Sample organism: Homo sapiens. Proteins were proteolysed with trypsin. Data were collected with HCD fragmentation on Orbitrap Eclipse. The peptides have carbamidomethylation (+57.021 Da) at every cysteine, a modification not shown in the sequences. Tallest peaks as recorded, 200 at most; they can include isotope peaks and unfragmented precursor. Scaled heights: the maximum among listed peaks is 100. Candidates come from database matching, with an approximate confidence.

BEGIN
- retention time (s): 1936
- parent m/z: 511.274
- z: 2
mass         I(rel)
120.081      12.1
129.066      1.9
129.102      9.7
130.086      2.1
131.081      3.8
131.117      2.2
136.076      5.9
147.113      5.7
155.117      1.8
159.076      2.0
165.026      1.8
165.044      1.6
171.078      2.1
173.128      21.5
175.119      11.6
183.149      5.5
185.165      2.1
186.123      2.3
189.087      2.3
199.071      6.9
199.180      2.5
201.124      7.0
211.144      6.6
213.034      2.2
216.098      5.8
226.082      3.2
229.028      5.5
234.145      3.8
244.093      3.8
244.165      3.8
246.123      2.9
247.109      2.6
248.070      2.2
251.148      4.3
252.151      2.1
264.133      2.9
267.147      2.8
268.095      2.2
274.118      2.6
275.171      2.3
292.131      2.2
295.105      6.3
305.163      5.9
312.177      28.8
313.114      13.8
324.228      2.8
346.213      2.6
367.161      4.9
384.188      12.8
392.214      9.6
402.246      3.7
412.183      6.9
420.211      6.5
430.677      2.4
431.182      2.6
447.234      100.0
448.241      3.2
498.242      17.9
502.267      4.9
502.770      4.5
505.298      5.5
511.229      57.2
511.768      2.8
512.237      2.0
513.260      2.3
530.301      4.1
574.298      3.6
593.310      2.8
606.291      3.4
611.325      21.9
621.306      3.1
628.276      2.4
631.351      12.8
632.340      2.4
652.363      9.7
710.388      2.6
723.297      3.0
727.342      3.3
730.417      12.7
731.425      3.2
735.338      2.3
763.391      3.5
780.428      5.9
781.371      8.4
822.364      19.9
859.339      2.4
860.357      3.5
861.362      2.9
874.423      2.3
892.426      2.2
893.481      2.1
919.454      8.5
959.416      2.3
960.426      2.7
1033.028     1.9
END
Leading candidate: QYVTQINR (confidence 90%)
Modified residues: none
Intensity explained: 11%
Protein match: Phosphatidylinositol 3,4,5-trisphosphate-dependent Rac exchanger 1 protein (PREX1, Q8TCU6)
Residues: 1095-1102
Species: Homo sapiens
Fragment annotation:
  136.08 imm Y
  175.12 y1
  264.13 a2
  274.12 b2-H2O
  292.13 b2
  402.25 y3
  502.27 parent-H2O++
  502.77 parent-H2O++ iso1
  530.30 y4
  631.35 y5
  730.42 y6
  731.43 y6 iso1
  893.48 y7